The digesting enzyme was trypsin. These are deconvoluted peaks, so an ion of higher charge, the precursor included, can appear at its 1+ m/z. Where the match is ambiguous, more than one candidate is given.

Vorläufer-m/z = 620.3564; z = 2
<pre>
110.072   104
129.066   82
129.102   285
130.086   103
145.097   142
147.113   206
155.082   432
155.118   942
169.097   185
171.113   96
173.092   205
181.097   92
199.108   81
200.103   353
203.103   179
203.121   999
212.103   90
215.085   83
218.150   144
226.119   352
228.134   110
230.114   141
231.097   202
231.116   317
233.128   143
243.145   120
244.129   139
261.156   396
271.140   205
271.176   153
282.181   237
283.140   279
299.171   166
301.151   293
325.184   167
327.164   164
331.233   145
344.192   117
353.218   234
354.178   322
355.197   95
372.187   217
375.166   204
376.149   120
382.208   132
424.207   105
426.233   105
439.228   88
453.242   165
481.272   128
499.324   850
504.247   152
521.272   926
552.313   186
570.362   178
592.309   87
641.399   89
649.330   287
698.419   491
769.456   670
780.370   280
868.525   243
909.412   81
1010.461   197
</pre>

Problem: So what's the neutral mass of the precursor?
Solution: That works out to 1238.698 Da: (m/z − 1.00728) × 2.

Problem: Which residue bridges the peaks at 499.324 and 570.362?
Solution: The separation is 71.038, consistent with alanine (A) at residue mass 71.037.

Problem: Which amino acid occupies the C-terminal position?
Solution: Lysine, written K.

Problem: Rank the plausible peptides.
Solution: ATAGAVAGAAPALAK
Confidence: 99%

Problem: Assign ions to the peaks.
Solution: 129.102 -> y1-H2O | 130.086 -> y1-NH3 | 145.097 -> a2 | 147.113 -> y1 | 155.082 -> b2-H2O | 173.092 -> b2 | 200.103 -> int. AGA | 212.103 -> int. TAG-H2O | 218.150 -> y2 | 226.119 -> b3-H2O | 228.134 -> int. GAV | 230.114 -> int. TAG | 244.129 -> b3 | 271.140 -> int. AGAA | 282.181 -> int. PAL | 283.140 -> b4-H2O | 299.171 -> int. AGAV | 301.151 -> b4 | 331.233 -> y3 | 344.192 -> a5 | 353.218 -> int. APAL | 354.178 -> b5-H2O | 372.187 -> b5 | 453.242 -> b6-H2O | 499.324 -> y5 | 570.362 -> y6 | 641.399 -> y7 | 698.419 -> y8 | 769.456 -> y9 | 868.525 -> y10